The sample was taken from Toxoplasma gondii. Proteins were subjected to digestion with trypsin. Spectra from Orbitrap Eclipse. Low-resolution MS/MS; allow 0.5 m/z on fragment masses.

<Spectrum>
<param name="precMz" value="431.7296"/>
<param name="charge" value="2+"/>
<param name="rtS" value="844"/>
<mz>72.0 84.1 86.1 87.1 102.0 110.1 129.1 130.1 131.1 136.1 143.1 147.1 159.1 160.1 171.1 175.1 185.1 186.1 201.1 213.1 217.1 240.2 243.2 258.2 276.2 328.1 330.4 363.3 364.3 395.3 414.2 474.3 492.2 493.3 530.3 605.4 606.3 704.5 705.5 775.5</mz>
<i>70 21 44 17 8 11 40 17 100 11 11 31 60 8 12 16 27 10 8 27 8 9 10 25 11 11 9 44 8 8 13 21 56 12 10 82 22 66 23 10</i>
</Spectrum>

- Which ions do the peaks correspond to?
  y1 (147.1), y2 (276.2), y3 (363.3), y4 (492.2), y5 (605.4), y6 (704.5), y7 (775.5), b2 (159.1), b3 (258.2), y1-H2O (129.1), y4-H2O (474.3), b3-H2O (240.2), a2 (131.1), Imm-V (72.0), Imm-L/I (86.1), y3 isotope (364.3), y4 isotope (493.3), y5 isotope (606.3), y6 isotope (705.5)

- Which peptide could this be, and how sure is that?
  1. SAVLESEK - high

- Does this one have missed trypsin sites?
  Zero missed sites.

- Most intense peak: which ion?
  At m/z 131.1: a2, corresponding to the first 2 residues (SA), charge 1+, minus CO.

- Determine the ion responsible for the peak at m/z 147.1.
  The ion observed at m/z 147.1 is y1. It represents the last residue (K), charge 1+.

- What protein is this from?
  Uncharacterized protein (TGME49_244470, S8GFE9), residues 1836 to 1843.